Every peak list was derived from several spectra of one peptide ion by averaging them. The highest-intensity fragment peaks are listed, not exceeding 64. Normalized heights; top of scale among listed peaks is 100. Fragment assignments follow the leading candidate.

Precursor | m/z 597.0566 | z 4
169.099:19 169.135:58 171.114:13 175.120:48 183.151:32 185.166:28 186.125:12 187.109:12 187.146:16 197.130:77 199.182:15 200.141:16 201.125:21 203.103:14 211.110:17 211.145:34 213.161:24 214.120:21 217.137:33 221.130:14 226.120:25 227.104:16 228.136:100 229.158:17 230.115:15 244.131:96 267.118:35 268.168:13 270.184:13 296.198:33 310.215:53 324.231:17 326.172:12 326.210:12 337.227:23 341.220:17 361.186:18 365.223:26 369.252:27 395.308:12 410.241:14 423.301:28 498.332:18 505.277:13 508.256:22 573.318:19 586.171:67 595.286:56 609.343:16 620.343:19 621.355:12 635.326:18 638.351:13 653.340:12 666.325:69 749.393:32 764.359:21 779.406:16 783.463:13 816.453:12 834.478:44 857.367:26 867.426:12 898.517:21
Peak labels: 175.120 y1, 361.186 y3, 508.256 y4, 595.286 y5, 666.325 y6, 779.406 y7, 228.136 b2, 341.220 b3, 211.110 b2-NH3, 200.141 a2
Shortlist:
  VQLTFNNLKTDGSSTLASFGER 0.90
PTMs: none | Chemical formula: C103H165N29O36 | Calculated mass: 2384.1972 Da | Bond coverage: 8 of 21 | Organism: Escherichia coli

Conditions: Origin (species): Escherichia coli. Acquired with HCD fragmentation.